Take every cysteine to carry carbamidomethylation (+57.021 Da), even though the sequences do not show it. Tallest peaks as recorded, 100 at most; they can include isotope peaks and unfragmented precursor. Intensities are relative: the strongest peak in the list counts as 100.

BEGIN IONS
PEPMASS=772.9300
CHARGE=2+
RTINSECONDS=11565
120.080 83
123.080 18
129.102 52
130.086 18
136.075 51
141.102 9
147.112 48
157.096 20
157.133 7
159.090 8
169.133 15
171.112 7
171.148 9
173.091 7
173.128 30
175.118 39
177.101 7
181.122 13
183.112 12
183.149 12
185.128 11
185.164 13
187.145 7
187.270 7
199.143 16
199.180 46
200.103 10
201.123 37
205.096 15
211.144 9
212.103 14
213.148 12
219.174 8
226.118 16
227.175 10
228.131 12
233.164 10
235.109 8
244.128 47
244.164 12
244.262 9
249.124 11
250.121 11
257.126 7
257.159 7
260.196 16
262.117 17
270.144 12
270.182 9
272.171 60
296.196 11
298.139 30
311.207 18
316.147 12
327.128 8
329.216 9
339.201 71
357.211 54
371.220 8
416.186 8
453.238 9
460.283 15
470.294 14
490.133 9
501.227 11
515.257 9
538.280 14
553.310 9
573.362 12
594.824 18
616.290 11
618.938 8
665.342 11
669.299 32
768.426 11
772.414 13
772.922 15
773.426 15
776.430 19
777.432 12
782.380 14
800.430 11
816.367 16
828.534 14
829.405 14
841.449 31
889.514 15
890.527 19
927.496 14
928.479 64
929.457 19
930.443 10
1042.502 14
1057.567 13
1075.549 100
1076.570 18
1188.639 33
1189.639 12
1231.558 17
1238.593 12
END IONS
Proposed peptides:
1. [Carbamyl]-LSLIFSHMLAELK (moderate)
2. [Carbamyl]-LSLIFSHMLAEIK (very weak)
Mass alone cannot separate the I and L versions.
Neutral mass: 1543.845 Da
What each peak is (best match): imm(F) at 120.080, a1 at 129.102, y1-NH3 at 130.086, y1 at 147.112, b1 at 157.096, internal LA-CO at 157.133, internal SL-CO at 173.128, internal SL-H2O at 183.112, internal LA at 185.128, internal LI-CO at 199.180, internal SL at 201.123, b2-H2O at 226.118, internal LI at 227.175, internal FS at 235.109, b2 at 244.128, y2 at 260.196, a3 at 329.216, b3-H2O at 339.201, b3 at 357.211, y3-H2O at 371.220, b4 at 470.294, y9^2+ at 538.280, y5 at 573.362, y10^2+ at 594.824, precursor^2+ at 772.922, precursor^2+ isotope at 773.426, b7 at 841.449, y8 at 928.479, y9 at 1075.549, y10 at 1188.639, y10 isotope at 1189.639

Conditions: Derived from Homo sapiens. Conditions of this sample: run type: fraction series; strain: HEK293; material: cells; dose: 1 mg peptide; fraction: 03. Enzyme used for proteolysis: trypsin. How were the ions fragmented? By HCD.